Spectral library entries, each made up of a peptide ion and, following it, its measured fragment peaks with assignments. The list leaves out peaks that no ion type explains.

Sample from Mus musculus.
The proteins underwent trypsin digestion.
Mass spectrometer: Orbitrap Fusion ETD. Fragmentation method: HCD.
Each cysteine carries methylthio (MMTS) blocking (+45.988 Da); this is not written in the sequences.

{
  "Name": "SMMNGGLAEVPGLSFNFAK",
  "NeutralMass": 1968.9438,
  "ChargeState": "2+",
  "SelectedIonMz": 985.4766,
  "mass_to_charge": [155.081, 171.114, 191.085, 201.123, 219.079, 479.263, 674.267, 713.360, 873.357, 883.459, 980.523, 1079.596, 1208.636, 1279.678, 1506.808],
  "intensity": [5, 5, 5, 6, 8, 8, 6, 10, 7, 6, 100, 22, 12, 21, 7],
  "annotation": ["int PG", "int GL", "a2", "y2-NH3", "b2", "y4", "b7-NH3", "y6", "b9-H2O", "y8", "y9", "y10", "y11", "y12", "y15"]
}
Certainty: 99%

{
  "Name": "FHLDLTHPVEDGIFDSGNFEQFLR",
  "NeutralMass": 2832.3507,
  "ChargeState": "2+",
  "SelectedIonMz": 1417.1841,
  "mass_to_charge": [175.119, 285.135, 288.202, 398.219, 513.247, 563.327, 598.335, 626.331, 699.380, 709.368, 727.377, 836.443, 839.450, 846.425, 864.440, 1010.504, 1044.997, 1060.561, 1097.541, 1161.057, 1189.602, 1212.552, 1218.582, 1275.112, 1275.622, 1304.626, 1359.642, 1408.683, 1474.741, 1529.745, 1644.770, 1645.761, 1736.828, 1737.842, 1773.804, 1969.933, 1970.936],
  "intensity": [24, 40, 7, 17, 37, 15, 10, 35, 9, 47, 43, 42, 7, 48, 63, 11, 12, 14, 87, 10, 7, 9, 9, 11, 22, 26, 17, 45, 7, 56, 11, 15, 14, 17, 12, 68, 100],
  "annotation": ["y1", "b2", "y2", "b3", "b4", "y4", "a5", "b5", "a6", "b6-H2O", "b6", "a7", "y6", "b7-H2O", "b7", "y8", "y18-H2O++", "b9", "y9", "y20++", "b10", "y10", "y21++", "y22++", "y22++ iso1", "b11", "y11", "parent-NH3++", "b13", "y13", "y14", "y14 iso1", "b15", "b15 iso1", "y15", "y17", "y17 iso1"]
}
Certainty: 99%

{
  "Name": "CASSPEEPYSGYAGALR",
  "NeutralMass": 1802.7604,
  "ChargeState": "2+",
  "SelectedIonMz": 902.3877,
  "mass_to_charge": [136.075, 175.119, 185.092, 193.046, 199.107, 221.041, 227.103, 241.081, 259.092, 271.177, 288.203, 290.062, 308.073, 314.135, 338.137, 356.146, 377.096, 416.263, 443.176, 487.300, 527.770, 639.283, 650.364, 696.332, 705.341, 707.385, 732.234, 794.417, 957.483, 1054.535, 1165.559, 1183.578, 1294.616, 1295.600, 1312.620, 1409.675, 1496.708],
  "intensity": [4, 7, 2, 5, 4, 10, 14, 2, 2, 1, 2, 8, 3, 2, 2, 17, 5, 10, 2, 5, 3, 1, 2, 4, 9, 9, 2, 13, 6, 100, 3, 17, 2, 2, 8, 35, 2],
  "annotation": ["Y immonium", "y1", "int SP", "a2", "int PE-CO", "b2", "int PE", "int EE-H2O", "int EE", "y2-NH3", "y2", "b3-H2O", "b3", "int SPE", "int PEE-H2O", "int PEE", "b4-H2O", "y4", "int SPEE", "y5", "y10++", "int PYSGYA", "y6", "y13-H2O++", "y13++", "y7", "b7-H2O", "y8", "y9", "y10", "y11-H2O", "y11", "y12-H2O", "y12-NH3", "y12", "y13", "y14"]
}
Certainty: 99%

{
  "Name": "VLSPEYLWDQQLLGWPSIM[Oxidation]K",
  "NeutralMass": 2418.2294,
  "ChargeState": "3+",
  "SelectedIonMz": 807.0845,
  "mass_to_charge": [129.102, 130.086, 136.075, 147.113, 159.091, 185.165, 213.160, 294.148, 390.168, 407.233, 445.214, 527.320, 591.318, 671.335, 770.418, 777.391, 802.439, 834.417, 883.500, 947.502, 988.503, 1151.591],
  "intensity": [37, 15, 88, 25, 75, 40, 25, 27, 17, 11, 15, 53, 100, 21, 36, 22, 13, 69, 22, 31, 12, 15],
  "annotation": ["y1-H2O", "y1-NH3", "Y immonium", "y1", "W immonium", "a2", "b2", "y2", "int PEY", "y3", "int PSIM[Oxidation]", "y5-CH4SO", "y5", "b6-H2O", "y7-CH4SO", "y6", "b7", "y7", "y8-CH4SO", "y8", "b8", "y19-H2O++"]
}
Certainty: 99%